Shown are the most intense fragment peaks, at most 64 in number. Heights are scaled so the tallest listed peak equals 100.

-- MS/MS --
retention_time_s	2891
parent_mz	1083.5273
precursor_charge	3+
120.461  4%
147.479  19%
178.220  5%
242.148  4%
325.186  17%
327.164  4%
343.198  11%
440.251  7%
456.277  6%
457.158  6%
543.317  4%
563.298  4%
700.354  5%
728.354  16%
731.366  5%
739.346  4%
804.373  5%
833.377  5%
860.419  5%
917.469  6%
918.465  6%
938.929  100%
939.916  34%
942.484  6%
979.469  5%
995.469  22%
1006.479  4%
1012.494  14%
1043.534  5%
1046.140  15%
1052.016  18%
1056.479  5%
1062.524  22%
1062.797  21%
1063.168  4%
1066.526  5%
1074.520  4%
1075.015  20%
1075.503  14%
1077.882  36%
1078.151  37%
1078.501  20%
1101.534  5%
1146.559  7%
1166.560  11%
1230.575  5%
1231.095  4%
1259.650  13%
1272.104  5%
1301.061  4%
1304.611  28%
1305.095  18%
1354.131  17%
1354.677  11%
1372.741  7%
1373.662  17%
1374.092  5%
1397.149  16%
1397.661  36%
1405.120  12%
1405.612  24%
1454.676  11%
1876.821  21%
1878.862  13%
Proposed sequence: LTQLSVM(ox)EEVLIPDEDYSLDEIHTEVSK
Estimated confidence: probable
Could also be: none
Modified residues: oxidation on M7
Formula: C141H226N32O53S
Mass error: -2.9 ppm
Bond coverage: 12 of 27
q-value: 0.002
Measured neutral mass: 3247.560 Da
Stretches of unproven order: L1-Q3, V6-M7, P13-D20, E21-I22, T24-K28
Peak assignments: {"y5": 563.30, "y6 +H": 700.35, "y8 +EI": 942.48, "y16": 1876.82, "y16^2": 938.93, "y17^2 +I": 995.47, "y18^2 +L": 1052.02, "y19^2 +V": 1101.53, "y21^2 +EE": 1230.58, "y24^2 +SVM(ox)": 1397.15, "b3 +LTQ": 343.20, "b4 +L": 456.28, "b5 +S": 543.32, "b8 +VM(ox)E": 918.47, "b10 +EV": 1146.56, "b11 +L": 1259.65, "b12 +I": 1372.74, "b3-H2O": 325.19, "b12-H2O": 1354.68, "parent-NH3^3": 1077.88, "int(PDED)": 457.16, "y21^2+i": 1231.10, "y24^2+i": 1397.66}

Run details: Sample conditions: run type: standard; material: synthetic tryptic peptide pool. Mass spectrometer: Orbitrap Fusion ETD. Fragmentation method: HCD. Origin: chemical peptide synthesis.